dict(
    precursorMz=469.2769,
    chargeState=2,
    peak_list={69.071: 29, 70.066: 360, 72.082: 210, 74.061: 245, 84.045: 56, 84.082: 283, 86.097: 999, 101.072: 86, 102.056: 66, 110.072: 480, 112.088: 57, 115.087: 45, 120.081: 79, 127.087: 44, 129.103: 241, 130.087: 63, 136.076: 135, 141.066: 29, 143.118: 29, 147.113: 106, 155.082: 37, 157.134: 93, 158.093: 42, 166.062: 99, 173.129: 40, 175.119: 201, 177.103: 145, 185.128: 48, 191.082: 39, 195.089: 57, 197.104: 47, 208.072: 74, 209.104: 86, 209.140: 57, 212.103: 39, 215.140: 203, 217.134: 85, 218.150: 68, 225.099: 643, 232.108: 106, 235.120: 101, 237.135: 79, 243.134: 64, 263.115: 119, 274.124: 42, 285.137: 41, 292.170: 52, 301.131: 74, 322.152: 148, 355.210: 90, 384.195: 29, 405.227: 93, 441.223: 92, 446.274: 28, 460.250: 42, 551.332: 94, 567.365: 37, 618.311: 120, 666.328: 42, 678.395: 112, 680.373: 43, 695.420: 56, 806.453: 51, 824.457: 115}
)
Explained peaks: 147.113 y1; 218.150 y2; 355.210 y3; 567.365 y5; 695.420 y6; 824.457 y7; 243.134 b2; 129.103 y1-H2O; 130.087 y1-NH3; 678.395 y6-NH3; 806.453 y7-H2O; 215.140 a2; 72.082 immonium V; 84.045 immonium E-H2O; 84.082 immonium K-NH3; 86.097 immonium L/I; 101.072 immonium Q; 102.056 immonium E; 110.072 immonium H
Hits:
1. IEQVLHAK [99%]
PTMs: none; Bond coverage: 6 of 7; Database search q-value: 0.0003; From protein: FtsK domain-containing protein (SRIMR7_01100, A0ABY3YS30); Organism: Streptomyces rimosus; Precursor neutral mass: 936.539 Da; Order not shown by the fragments: V4-L5

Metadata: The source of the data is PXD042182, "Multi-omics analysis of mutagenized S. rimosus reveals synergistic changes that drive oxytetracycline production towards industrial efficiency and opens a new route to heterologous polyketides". The sample under study is from Streptomyces rimosus subsp. rimosus. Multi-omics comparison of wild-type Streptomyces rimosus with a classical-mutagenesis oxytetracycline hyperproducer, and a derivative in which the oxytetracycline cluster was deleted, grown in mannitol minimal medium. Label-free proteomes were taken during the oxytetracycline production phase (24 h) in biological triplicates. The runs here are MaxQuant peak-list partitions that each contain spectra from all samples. The sample: material: cells. Protease used: trypsin. Run on Q Exactive HF. These are deconvoluted peaks, so an ion of higher charge, the precursor included, can appear at its 1+ m/z.